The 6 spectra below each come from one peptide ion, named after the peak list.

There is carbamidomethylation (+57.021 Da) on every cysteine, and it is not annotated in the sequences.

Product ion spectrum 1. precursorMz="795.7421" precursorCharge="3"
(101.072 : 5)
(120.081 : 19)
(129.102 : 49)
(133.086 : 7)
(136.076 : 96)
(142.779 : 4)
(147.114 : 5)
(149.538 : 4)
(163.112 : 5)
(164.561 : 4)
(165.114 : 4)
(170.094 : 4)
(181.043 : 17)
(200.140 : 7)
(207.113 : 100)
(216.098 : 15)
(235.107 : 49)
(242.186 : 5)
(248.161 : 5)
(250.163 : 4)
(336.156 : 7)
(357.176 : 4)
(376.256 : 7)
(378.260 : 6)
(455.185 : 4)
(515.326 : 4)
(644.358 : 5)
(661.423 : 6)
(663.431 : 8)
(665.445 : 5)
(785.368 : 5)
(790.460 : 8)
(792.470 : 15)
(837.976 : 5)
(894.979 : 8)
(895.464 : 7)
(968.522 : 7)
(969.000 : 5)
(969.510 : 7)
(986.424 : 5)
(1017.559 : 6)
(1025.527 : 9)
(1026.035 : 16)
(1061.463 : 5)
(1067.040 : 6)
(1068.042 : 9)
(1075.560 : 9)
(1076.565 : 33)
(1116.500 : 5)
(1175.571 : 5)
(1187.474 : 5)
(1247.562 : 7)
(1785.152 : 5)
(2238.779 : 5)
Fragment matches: 120.081 is Imm-F; 129.102 is y1-H2O; 136.076 is Imm-Y; 147.114 is y1; 207.113 is a2; 216.098 is int(TN); 235.107 is b2; 242.186 is int(IK); 248.161 is y2; 336.156 is b3; 357.176 is int(NIE); 376.256 is y3; 661.423 is y6; 790.460 is y7; 1067.040 is y19-NH3 2+; 1075.560 is y19 2+
Putative peptide: AYTNFDAERDALNIETAIKTK via the M+1 peak
Confidence: 85%
Alternatives: anything else, 15%
Modifications: none
Precursor neutral mass: 2384.204 Da (M+1 peak)

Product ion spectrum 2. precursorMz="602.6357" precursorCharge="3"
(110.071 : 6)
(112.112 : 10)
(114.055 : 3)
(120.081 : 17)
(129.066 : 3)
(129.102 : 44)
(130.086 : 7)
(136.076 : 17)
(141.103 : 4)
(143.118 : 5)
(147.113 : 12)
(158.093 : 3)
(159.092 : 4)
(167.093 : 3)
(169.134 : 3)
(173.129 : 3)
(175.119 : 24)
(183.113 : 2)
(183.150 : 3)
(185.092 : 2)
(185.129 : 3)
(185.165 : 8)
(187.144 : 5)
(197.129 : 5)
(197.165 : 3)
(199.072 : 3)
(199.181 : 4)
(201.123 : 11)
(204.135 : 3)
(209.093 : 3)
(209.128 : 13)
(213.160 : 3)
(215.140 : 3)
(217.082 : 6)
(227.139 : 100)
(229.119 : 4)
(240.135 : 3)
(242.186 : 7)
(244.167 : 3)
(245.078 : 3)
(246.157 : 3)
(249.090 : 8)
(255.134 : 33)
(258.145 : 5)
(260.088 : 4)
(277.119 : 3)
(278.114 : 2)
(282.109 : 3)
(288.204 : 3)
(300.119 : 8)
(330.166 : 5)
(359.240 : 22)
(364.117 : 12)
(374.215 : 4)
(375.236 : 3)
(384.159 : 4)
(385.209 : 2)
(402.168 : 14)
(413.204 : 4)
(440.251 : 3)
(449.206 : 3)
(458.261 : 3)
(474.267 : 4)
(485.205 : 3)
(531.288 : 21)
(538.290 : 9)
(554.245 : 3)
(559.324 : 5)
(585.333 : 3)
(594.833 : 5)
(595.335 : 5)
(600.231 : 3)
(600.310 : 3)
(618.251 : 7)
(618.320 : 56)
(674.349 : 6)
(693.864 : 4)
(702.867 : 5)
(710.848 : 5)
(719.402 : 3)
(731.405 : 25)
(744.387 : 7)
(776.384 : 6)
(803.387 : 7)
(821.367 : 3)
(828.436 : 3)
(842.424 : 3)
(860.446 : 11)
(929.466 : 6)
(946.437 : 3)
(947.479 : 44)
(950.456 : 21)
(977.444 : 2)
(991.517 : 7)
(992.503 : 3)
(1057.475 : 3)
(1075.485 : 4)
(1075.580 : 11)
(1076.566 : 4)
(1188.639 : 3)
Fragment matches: 158.093 is y1-NH3; 175.119 is y1; 240.135 is int(ISG-H2O); 246.157 is y2; 258.145 is int(ISG); 260.088 is int(SGD); 330.166 is int(TDL); 359.240 is y3; 384.159 is b3-H2O; 402.168 is b3; 458.261 is int(TDLK); 474.267 is y4; 485.205 is b4-H2O; 531.288 is y5; 538.290 is y10 2+; 594.833 is y11 2+; 595.335 is y11 2+ iso1; 600.231 is b5-H2O; 600.310 is y6-H2O; 618.320 is y6; 693.864 is y13-H2O 2+; 702.867 is y13 2+; 731.405 is y7; 860.446 is y8; 929.466 is y9-H2O; 947.479 is y9; 1057.475 is b9-H2O; 1075.580 is y10
Putative peptide: (ac)-DLMTDLKSEISGDLAR
Confidence: 99%
Modifications: acetylation on the N-terminus
From protein: Annexin A6 (ANXA6, P08133)
Precursor neutral mass: 1804.885 Da

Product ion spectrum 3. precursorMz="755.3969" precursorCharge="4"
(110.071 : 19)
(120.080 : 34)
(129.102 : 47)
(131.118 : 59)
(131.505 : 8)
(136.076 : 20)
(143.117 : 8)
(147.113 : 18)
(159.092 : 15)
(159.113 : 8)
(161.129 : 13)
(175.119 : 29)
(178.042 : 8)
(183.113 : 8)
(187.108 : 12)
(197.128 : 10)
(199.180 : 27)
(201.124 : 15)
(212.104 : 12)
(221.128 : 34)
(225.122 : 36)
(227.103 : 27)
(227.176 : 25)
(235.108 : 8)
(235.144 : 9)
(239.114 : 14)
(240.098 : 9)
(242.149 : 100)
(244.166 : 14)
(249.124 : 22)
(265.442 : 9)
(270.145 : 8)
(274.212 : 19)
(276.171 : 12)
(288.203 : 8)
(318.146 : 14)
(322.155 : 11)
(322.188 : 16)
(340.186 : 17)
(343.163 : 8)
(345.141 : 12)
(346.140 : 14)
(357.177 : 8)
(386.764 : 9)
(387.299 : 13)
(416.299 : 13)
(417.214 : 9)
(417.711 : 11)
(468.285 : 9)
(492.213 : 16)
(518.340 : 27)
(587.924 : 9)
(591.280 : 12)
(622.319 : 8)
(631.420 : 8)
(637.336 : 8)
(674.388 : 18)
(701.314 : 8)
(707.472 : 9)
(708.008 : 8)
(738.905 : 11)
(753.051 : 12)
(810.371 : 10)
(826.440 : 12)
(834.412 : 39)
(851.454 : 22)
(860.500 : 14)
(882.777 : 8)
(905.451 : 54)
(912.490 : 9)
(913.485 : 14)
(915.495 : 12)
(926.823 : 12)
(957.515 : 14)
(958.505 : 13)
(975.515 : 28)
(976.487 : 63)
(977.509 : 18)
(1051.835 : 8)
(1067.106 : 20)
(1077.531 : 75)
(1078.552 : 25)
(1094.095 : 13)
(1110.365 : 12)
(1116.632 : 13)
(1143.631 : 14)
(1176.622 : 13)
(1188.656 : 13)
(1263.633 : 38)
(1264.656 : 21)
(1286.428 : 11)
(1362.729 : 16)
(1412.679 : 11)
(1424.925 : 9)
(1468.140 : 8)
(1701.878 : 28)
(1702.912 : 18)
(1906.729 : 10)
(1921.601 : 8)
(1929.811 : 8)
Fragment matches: 120.080 is Imm-F; 129.102 is y1-H2O; 147.113 is y1; 225.122 is b2-NH3; 242.149 is b2; 340.186 is int(PEI); 343.163 is int(VEN); 345.141 is int(SEQ); 357.177 is int(EQV); 416.299 is y3; 417.711 is y6 2+; 468.285 is int(IKPE); 674.388 is y5; 834.412 is y6; 851.454 is y15 2+; 905.451 is y7; 912.490 is b16-H2O 2+; 915.495 is y16 2+; 976.487 is y8; 1077.531 is y9; 1176.622 is y10; 1263.633 is y11; 1362.729 is y12; 1701.878 is y15
Putative peptide: LQFSEQVENIKPEIVSVTAACEELRK via the M+1 peak
Confidence: 90%
Modifications: only the fixed ones
From protein: Protein diaphanous homolog 1 (DIAPH1, O60610)
Precursor neutral mass: 3017.558 Da (M+1 peak)

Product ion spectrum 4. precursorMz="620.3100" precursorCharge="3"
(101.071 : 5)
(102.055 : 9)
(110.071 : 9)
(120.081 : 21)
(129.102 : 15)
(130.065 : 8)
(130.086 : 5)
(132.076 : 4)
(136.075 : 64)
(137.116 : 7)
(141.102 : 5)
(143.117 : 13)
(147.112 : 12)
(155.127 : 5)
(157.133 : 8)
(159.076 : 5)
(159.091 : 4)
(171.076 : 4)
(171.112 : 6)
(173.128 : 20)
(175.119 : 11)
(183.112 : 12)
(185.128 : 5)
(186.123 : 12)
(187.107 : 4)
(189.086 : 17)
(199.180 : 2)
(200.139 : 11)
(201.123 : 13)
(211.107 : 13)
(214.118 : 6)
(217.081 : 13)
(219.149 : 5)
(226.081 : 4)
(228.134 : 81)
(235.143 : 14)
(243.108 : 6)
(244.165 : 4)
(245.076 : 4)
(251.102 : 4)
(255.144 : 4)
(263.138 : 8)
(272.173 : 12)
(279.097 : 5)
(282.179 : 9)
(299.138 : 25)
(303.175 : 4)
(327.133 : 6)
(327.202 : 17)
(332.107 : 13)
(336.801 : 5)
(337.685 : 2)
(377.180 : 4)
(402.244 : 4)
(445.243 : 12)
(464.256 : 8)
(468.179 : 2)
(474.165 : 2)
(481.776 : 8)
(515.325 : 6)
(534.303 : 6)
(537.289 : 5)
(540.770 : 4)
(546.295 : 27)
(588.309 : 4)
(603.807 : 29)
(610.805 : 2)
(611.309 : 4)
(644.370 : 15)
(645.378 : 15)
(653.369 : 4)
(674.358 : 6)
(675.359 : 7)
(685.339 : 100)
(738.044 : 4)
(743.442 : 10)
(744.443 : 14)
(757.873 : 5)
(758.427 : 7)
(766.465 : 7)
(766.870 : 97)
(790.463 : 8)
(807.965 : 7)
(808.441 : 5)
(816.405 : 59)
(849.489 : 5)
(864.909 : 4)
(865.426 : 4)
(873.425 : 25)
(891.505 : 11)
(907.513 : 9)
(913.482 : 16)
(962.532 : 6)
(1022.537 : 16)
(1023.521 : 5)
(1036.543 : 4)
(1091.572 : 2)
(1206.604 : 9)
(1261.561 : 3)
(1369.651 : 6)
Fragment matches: 102.055 is Imm-E; 136.075 is Imm-Y; 159.076 is int(AS); 175.119 is y1; 186.123 is y3 2+; 200.139 is a2; 211.107 is b2-NH3; 228.134 is b2; 255.144 is y2-NH3; 272.173 is y2; 327.202 is b3; 481.776 is y9 2+; 534.303 is y4; 537.289 is y10-H2O 2+; 546.295 is y10 2+; 603.807 is y11 2+; 685.339 is y12 2+; 757.873 is y13-H2O 2+; 766.870 is y13 2+; 816.405 is y14 2+; 864.909 is y15-NH3 2+; 873.425 is y15 2+; 891.505 is y8; 962.532 is y9; 1091.572 is y10; 1206.604 is y11; 1369.651 is y12
Putative peptide: INVYYN(deam)EASGGRYVPR
Confidence: 99%
Modifications: deamidation on N6
From protein: Tubulin beta-8 chain (TUBB8, Q3ZCM7)
Precursor neutral mass: 1857.908 Da

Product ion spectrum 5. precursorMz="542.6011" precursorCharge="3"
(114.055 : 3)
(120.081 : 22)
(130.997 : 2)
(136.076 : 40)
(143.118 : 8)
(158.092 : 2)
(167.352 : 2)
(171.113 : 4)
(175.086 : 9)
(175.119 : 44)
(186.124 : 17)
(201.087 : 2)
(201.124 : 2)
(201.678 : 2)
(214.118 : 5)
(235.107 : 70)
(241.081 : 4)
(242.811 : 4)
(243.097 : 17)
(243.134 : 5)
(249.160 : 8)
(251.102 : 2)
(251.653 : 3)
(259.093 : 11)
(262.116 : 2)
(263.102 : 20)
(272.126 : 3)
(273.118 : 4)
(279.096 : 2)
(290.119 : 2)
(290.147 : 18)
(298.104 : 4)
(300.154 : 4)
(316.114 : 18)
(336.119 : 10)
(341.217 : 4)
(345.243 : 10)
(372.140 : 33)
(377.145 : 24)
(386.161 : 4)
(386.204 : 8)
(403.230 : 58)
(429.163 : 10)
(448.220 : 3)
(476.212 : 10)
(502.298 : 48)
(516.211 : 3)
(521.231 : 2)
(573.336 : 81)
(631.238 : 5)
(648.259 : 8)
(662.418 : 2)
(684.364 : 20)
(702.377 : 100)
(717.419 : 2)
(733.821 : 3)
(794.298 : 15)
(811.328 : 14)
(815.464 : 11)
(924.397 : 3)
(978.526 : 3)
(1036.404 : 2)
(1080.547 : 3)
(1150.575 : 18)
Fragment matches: 120.081 is Imm-F; 136.076 is Imm-Y; 143.118 is int(AV-CO); 158.092 is y1-NH3; 171.113 is int(AV); 175.119 is y1; 186.124 is int(NV-CO); 201.087 is int(Q(deam)A); 214.118 is int(NV); 235.107 is a2; 243.134 is int(IQ(deam)); 251.102 is int(DY-CO); 251.653 is y4 2+; 263.102 is b2; 272.126 is int(VGD); 273.118 is y2-NH3; 279.096 is int(DY); 290.147 is y2; 300.154 is int(Q(deam)AV); 336.119 is int(GDY); 377.145 is b3; 386.204 is y3-NH3; 403.230 is y3; 448.220 is a4; 476.212 is b4; 502.298 is y4; 516.211 is b5-NH3; 573.336 is y5; 631.238 is b6-NH3; 648.259 is b6; 684.364 is y6-H2O; 702.377 is y6; 794.298 is b7-NH3; 811.328 is b7; 815.464 is y7; 978.526 is y8; 1150.575 is y10
Putative peptide: DFNVGDYIQ(deam)AVLDR
Confidence: 99%
Modifications: deamidation on Q9
From protein: Glycogen phosphorylase, liver form (PYGL, P06737)
Precursor neutral mass: 1624.781 Da

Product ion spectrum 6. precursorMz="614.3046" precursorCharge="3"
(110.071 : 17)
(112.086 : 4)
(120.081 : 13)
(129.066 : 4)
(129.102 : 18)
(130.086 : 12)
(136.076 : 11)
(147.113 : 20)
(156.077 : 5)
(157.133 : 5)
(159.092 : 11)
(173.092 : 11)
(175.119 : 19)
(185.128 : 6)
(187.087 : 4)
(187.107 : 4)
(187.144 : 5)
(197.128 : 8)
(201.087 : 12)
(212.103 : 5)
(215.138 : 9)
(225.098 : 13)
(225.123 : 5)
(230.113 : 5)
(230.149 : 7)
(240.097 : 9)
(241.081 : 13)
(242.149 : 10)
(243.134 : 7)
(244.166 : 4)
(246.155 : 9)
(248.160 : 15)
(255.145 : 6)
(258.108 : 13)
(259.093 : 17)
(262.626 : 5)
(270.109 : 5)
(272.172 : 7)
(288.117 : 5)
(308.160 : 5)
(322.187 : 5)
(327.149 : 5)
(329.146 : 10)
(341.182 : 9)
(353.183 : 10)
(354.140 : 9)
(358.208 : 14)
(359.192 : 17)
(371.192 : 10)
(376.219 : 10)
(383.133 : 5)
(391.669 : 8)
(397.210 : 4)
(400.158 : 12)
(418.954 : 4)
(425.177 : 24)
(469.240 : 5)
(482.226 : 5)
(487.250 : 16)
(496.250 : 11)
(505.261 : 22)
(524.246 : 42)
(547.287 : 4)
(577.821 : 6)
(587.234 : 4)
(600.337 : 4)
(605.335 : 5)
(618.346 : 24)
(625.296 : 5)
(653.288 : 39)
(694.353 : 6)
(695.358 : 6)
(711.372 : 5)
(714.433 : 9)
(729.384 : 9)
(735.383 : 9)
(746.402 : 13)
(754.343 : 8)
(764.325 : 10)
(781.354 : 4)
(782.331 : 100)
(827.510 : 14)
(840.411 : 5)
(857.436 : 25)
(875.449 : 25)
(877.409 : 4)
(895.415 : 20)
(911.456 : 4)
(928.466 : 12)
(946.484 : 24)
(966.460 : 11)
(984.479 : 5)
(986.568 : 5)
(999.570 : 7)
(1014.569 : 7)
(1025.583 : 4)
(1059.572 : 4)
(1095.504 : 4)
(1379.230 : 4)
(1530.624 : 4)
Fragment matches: 110.071 is Imm-H; 129.102 is y1-H2O; 130.086 is y1-NH3; 147.113 is y1; 157.133 is int(LA-CO); 173.092 is int(Q(deam)A-CO); 185.128 is int(LA); 201.087 is int(Q(deam)A); 212.103 is int(QT-H2O); 215.138 is int(EL-CO); 225.098 is b2; 225.123 is int(EL-H2O); 230.113 is int(QT); 230.149 is y2-H2O; 240.097 is int(EQ-H2O); 241.081 is int(EE-H2O); 242.149 is int(QL); 243.134 is int(EL); 248.160 is y2; 258.108 is int(EQ); 259.093 is int(EE); 262.626 is b5 2+; 270.109 is int(SQ(deam)A-H2O); 288.117 is int(SQ(deam)A); 327.149 is b6 2+; 329.146 is int(AEQ); 353.183 is int(EQL-H2O); 354.140 is b3; 358.208 is y3-H2O; 359.192 is y3-NH3; 371.192 is int(EQL); 376.219 is y3; 391.669 is b7 2+; 425.177 is b4; 487.250 is y4-H2O; 496.250 is a5; 505.261 is y4; 524.246 is b5; 600.337 is y5-H2O; 618.346 is y5; 625.296 is a6; 653.288 is b6; 729.384 is y6-NH3; 735.383 is y13-H2O 2+; 746.402 is y6; 764.325 is b7-H2O; 782.331 is b7; 857.436 is y7-H2O; 875.449 is y7; 877.409 is b8-H2O; 895.415 is b8; 928.466 is y8-H2O; 946.484 is y8; 966.460 is b9; 1059.572 is y9; 1095.504 is b10
Putative peptide: HSQ(deam)AVEELAEQLEQTK
Confidence: 99%
Modifications: deamidation on Q3
From protein: Myosin-9 (MYH9, P35579)
Precursor neutral mass: 1839.892 Da

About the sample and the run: Material from Homo sapiens was analysed. Enzymatic digestion was performed using trypsin. Tandem mass spectra were obtained by HCD.